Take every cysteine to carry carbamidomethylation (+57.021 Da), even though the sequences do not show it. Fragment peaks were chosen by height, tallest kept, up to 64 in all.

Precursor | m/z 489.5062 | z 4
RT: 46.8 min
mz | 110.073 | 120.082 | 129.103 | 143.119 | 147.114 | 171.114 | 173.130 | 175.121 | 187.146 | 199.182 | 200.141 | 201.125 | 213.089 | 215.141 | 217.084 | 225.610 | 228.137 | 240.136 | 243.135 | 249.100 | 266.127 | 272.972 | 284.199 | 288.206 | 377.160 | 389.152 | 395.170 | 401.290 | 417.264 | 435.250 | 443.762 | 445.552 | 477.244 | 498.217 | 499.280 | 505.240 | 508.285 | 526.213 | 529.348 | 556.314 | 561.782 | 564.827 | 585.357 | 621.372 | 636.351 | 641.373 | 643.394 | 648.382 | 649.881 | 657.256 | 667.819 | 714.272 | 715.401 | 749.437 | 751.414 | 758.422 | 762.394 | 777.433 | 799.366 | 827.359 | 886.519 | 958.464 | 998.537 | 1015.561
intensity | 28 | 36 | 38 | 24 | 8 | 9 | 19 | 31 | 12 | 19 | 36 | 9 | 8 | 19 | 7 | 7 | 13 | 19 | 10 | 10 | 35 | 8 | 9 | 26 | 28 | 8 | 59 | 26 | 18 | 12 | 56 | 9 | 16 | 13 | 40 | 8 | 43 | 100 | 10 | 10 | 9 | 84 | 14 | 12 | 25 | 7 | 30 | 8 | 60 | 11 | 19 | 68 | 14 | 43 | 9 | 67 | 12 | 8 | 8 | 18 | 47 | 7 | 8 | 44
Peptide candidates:
1) HQEMMGLIEKDNQLLR (99%)
Modified residues: none; Mass error: +9.8 ppm; Intensity explained: 71%; Backbone bonds with an ion: 14 of 15; Protein match: Coiled-coil domain-containing protein 27 (CCDC27, Q2M243); Species: Homo sapiens
Marked peaks:
526.213	b4
564.827	y9++
714.272	b6
758.422	y6
649.881	y11++
395.170	b3
443.762	y7++
886.519	y7
1015.561	y8
508.285	y8++
499.280	y8-H2O++
266.127	b2
175.121	y1
643.394	y5
377.160	b3-H2O
110.073	Imm-H
288.206	y2
401.290	y3
143.119	int GL-CO
215.141	int IE-CO
827.359	b7
715.401	y12++
498.217	a4
435.250	y7-NH3++
621.372	y10++
657.256	b5
243.135	int IE
249.100	b2-NH3
529.348	y4
556.314	y9-NH3++
171.114	int GL
284.199	int GLI
389.152	int QEM
998.537	y8-NH3
799.366	a7
641.373	y11-NH3++

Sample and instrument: Source organism: Homo sapiens. The protease used was trypsin. Fragmentation | HCD.